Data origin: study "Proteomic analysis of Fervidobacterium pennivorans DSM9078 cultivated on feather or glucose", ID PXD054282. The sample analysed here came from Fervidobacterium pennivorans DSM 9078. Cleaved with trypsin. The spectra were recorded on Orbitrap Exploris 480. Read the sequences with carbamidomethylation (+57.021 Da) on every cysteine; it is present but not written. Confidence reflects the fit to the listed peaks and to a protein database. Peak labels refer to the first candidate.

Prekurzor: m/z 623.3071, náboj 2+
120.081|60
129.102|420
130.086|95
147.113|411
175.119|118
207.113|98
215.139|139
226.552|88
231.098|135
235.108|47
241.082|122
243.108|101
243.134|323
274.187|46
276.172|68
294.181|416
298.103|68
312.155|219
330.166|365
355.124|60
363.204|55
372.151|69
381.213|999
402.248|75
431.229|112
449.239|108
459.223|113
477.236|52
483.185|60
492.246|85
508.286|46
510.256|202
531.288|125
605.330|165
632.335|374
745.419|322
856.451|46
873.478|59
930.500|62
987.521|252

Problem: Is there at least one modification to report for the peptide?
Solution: The answer is no.

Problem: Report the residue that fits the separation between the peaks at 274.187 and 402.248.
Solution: gap=128.061; residue=glutamine (Q); residue mass=128.059

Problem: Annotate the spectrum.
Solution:
y1: 175.119
a2: 231.098
b2-H2O: 241.082
int(GGQ): 243.108
y2: 274.187
b3-H2O: 298.103
b4-H2O: 355.124
int(EGGQ): 372.151
y3: 402.248
b5-H2O: 483.185
y4: 531.288
y5: 632.335
y6: 745.419
y7-NH3: 856.451
y7: 873.478
y8: 930.500
y9: 987.521

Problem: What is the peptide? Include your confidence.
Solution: EEGGQLTEQVR - 0.99

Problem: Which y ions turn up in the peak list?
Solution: y1, y2, y3, y4, y5, y6, y7, y8 and y9.